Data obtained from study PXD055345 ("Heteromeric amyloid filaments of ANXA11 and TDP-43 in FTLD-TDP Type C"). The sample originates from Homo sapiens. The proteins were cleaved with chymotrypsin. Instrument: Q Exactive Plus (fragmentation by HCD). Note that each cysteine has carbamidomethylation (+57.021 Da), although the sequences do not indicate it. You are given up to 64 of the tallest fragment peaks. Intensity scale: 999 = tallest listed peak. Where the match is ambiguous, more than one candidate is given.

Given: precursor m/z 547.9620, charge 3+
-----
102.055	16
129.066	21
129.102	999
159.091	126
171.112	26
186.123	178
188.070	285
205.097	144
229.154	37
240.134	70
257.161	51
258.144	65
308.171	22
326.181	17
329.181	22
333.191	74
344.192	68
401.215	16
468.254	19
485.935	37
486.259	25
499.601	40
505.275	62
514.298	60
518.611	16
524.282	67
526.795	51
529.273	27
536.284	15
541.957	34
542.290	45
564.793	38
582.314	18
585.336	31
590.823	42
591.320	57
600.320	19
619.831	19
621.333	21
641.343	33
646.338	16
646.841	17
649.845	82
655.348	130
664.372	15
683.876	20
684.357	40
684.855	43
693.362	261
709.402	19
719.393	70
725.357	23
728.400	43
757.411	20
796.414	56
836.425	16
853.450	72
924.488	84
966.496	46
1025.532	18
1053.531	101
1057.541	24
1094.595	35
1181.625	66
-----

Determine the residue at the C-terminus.
Tryptophan [W].

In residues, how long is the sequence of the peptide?
Number of residues: 15.

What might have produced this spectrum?
AGKSGLAPRVDQEKW (prob. 99%)

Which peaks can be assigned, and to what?
102.06	imm E
129.07	b2
159.09	imm W
205.10	y1
240.13	b3-NH3
257.16	b3
258.14	int. SGL
326.18	b4-H2O
329.18	int. SGLA
333.19	y2
344.19	b4
401.22	b5
468.25	int. PRVD
505.28	y13+++
514.30	b6
524.28	y14+++
526.80	b11++
529.27	y8++
541.96	precursor-H2O+++
542.29	precursor-NH3+++
564.79	y9++
582.31	b12-NH3++
585.34	b7
590.82	b12++
591.32	b12++ M+1
621.33	y10++
646.34	b13-H2O++
646.84	b13-H2O++ M+1
649.85	y11++
655.35	b13++
664.37	b8-H2O
684.36	y12-H2O++
684.86	y12-NH3++
693.36	y12++
719.39	b14++
725.36	int. PRVDQE
757.41	y13++
1057.54	y8